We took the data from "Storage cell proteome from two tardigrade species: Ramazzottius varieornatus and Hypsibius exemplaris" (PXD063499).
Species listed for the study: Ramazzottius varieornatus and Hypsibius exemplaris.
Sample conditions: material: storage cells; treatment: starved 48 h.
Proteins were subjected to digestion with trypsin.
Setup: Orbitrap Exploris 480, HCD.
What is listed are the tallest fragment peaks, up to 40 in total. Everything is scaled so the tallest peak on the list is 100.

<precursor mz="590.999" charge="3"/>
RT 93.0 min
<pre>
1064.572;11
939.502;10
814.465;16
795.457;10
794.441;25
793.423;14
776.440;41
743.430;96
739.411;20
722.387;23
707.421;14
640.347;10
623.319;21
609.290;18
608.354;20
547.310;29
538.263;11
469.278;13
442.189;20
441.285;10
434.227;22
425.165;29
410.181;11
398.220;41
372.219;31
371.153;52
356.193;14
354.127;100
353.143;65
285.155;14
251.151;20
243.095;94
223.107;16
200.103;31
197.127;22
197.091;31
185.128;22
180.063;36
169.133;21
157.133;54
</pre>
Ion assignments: 743.430 -> y7 | 776.440 -> b7-H2O | 398.220 -> b3 | 372.219 -> y7++ | 547.310 -> y5 | 794.441 -> b7 | 434.227 -> y4 | 739.411 -> b14-H2O++ | 251.151 -> b2 | 608.354 -> b5 | 814.465 -> y8 | 707.421 -> b6 | 1064.572 -> y10 | 939.502 -> b8-H2O
Interpretation: IHFPLVSYAPVISAEK
Est. probability: 0.99
Mods: none | Cleavages seen: 9 of 15 | Organism: Ramazzottius varieornatus | Order taken from the database: I1-H2, P4-L5, P10-V11, S13-K16